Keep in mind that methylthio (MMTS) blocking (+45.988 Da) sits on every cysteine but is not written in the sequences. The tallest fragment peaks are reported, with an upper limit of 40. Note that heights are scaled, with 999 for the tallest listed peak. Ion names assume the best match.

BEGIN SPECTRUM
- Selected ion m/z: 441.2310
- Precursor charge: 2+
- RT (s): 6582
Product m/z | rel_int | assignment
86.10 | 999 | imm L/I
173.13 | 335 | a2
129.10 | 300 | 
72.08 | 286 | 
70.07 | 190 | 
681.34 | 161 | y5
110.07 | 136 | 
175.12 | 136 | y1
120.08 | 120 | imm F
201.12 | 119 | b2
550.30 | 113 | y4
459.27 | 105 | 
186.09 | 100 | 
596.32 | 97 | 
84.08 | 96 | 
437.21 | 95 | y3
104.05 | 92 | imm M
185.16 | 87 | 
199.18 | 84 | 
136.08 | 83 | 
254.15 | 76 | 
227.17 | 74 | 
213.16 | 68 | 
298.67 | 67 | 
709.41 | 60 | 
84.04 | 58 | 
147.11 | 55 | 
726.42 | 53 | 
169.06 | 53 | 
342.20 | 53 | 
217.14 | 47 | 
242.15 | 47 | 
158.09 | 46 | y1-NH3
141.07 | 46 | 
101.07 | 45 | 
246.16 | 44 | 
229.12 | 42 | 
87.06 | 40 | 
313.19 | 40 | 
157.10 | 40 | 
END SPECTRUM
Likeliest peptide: SLMIFDR
Conf.: very likely, 90%
Elemental formula: C39H64N10O11S
Share of listed intensity explained: 46%
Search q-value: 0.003
Protein: IML2-like protein YKR018C (YKR018C, P36114)
Precursor neutral mass: 880.447 Da

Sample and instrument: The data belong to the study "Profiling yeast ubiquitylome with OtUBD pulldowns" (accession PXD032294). The sample was sourced from Saccharomyces cerevisiae. The proteins were cleaved with trypsin. The spectra were recorded on Q Exactive.